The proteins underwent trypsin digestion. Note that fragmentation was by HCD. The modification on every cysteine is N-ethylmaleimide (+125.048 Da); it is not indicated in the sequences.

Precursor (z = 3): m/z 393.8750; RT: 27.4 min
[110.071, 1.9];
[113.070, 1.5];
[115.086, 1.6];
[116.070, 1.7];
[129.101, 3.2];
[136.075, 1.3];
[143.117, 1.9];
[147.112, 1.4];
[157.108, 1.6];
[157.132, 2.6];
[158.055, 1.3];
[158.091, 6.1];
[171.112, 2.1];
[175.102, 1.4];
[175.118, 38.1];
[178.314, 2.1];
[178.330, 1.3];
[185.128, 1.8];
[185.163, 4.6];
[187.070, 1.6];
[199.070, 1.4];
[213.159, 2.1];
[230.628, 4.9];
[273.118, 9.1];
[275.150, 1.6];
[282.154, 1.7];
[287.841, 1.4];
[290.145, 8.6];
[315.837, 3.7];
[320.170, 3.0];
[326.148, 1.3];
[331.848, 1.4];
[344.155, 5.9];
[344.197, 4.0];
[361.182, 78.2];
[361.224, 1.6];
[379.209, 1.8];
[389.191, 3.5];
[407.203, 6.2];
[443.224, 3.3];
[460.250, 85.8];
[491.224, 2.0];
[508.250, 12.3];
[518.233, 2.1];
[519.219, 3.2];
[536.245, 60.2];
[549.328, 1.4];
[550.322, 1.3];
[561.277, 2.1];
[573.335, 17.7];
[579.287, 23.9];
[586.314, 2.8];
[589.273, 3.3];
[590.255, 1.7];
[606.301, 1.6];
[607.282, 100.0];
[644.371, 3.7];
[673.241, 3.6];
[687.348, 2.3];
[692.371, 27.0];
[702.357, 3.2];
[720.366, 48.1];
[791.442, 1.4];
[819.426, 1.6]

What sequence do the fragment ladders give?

Neutral mass 1178.603 Da (precursor m/z 393.8750, 3+).

The y series goes from the C-terminus, and its starting value is water plus a proton (19.018):
y1 175.118: +156.100 = R
y2 290.145: +115.027 = D
y3 361.182: +71.037 = A
y4 460.250: +99.068 = V
y5 573.335: +113.085 = L/I
y6 644.371: +71.036 = A
Gap from the last y ion to MH+: 535.24 = an unassigned stretch

The b ions, taken from the N-terminus, build up from a proton (1.007):
b2 320.170: +319.163 = a gap that fits R + Y (order open)
b3 407.203: +87.033 = S
b4 536.245: +129.042 = E
b5 607.282: +71.037 = A
b6 720.366: +113.084 = L/I
b7 819.426: +99.060 = V
How far from the last b ion to MH+ minus water? 342.17 = a gap that fits R + W (order open)

Combined: <319.163>SEALVADR. These steps give only the mass of each gap. Read L as L or I.

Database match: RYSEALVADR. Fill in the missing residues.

The gap of 319.163 is RY, calculated 319.164.
Peptide mass: 1178.604 Da (calculated).

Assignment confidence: 99%
Fragment ions: y(1) at 175.118; y(2) at 290.145; y(3) at 361.182; y(4) at 460.250; y(4) 2+ at 230.628; y(5) at 573.335; y(6) at 644.371; b(2) at 320.170; b(3) at 407.203; b(4) at 536.245; b(5) at 607.282; b(6) at 720.366; b(7) at 819.426; y(1)-H2O at 157.108; y(1)-NH3 at 158.091; y(2)-NH3 at 273.118; y(3)-NH3 at 344.155; y(4)-NH3 at 443.224; b(3)-H2O at 389.191; b(4)-H2O at 518.233; b(4)-NH3 at 519.219; b(5)-H2O at 589.273; b(5)-NH3 at 590.255; b(6)-H2O at 702.357; a(3) at 379.209; a(4) at 508.250; a(5) at 579.287; a(6) at 692.371; a(7) at 791.442; internal VA-CO at 143.117; internal AL-CO at 157.132; internal VA at 171.112; internal AL at 185.128; internal LV-CO at 185.163; internal AD at 187.070; internal LV at 213.159; imm. Y at 136.075